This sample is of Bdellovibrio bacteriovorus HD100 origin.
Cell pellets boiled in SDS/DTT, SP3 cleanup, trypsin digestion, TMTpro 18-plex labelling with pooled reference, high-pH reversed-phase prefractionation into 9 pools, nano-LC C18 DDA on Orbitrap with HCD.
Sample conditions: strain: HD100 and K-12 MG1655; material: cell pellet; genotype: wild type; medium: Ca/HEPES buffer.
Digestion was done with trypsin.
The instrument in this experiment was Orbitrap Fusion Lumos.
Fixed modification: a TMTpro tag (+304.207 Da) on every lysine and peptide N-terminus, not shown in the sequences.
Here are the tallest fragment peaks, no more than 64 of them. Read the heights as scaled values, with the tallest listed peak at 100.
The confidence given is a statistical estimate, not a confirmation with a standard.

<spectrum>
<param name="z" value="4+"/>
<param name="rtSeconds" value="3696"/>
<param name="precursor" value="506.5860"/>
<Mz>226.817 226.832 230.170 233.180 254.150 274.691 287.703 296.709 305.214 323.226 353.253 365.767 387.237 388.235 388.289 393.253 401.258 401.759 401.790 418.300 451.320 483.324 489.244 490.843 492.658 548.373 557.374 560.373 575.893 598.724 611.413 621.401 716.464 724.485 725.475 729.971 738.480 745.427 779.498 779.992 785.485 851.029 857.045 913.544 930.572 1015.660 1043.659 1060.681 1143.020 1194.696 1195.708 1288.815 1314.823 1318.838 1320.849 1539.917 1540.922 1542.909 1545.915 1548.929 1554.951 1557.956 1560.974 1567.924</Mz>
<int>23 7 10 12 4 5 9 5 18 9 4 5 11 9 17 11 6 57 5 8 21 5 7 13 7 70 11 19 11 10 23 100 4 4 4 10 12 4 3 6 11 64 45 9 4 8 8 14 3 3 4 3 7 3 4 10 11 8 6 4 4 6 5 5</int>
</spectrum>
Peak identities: 451.320 = y(1) +K | 548.373 = y(2) +P | 274.691 = y(2)++ | 490.843 = y(3)++ +K | 575.893 = y(5)++ +GL | 611.413 = y(6)++ +A | 725.475 = y(8)++ +LD | 418.300 = b(1) +I | 287.703 = b(2)++ +R | 401.759 = b(4)++ +LD | 930.572 = b(6) +AG | 1043.659 = b(7) +L | 738.480 = b(8)++ +K | 492.658 = b(8)+++ | 1318.838 = y(7)-H2O | 716.464 = y(8)-H2O++ | 557.374 = b(2)-NH3 | 785.485 = b(4)-NH3 | 913.544 = b(6)-NH3 | 729.971 = b(8)-NH3++ | 1015.660 = a(7) | 305.214 = whole tag
First choice: IRLDAGLKPK
Probability correct: 0.99
PTMs: only the fixed ones
Mass error: +0.7 ppm
Share of listed intensity explained: 39%
Bonds covered: 8 of 9
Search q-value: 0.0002
Observed mass: 2022.315 Da
Order not shown by the fragments: L3-D4